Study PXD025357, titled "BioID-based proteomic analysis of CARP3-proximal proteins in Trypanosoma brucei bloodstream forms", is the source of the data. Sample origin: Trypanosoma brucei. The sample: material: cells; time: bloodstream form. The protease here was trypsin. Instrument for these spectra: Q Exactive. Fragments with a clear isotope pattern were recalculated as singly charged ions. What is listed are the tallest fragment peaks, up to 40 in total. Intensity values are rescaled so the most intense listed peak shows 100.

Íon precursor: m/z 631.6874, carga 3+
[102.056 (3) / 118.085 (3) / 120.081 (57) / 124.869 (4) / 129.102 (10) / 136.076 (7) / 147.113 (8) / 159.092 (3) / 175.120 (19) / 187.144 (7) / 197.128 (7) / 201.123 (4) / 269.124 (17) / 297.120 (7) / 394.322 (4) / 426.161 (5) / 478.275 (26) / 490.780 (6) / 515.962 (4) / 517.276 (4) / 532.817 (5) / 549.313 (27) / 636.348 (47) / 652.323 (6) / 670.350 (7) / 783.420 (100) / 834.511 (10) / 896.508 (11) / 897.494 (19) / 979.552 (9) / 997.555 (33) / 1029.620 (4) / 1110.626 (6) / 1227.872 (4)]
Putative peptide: KLDPDTLLTLFSAGVFR (99%)
Theoretical neutral mass: 1892.0407 Da; Share of listed intensity explained: 71%; Cleavages seen: 9 of 16; Protein match: ARM-like helical domain-containing protein (TB927.1.1670, Q4GZ52); Neutral mass: 1892.040 Da; Order taken from the database: K1-T6, G14-F16
Peak identities: 120.081 -> immonium F; 175.120 -> y1+; 478.275 -> y4+; 549.313 -> y5+; 636.348 -> y6+; 652.323 -> b6-H2O+; 670.350 -> b6+; 783.420 -> b7+; 896.508 -> b8+; 979.552 -> b9-H2O+; 997.555 -> b9+; 1110.626 -> b10+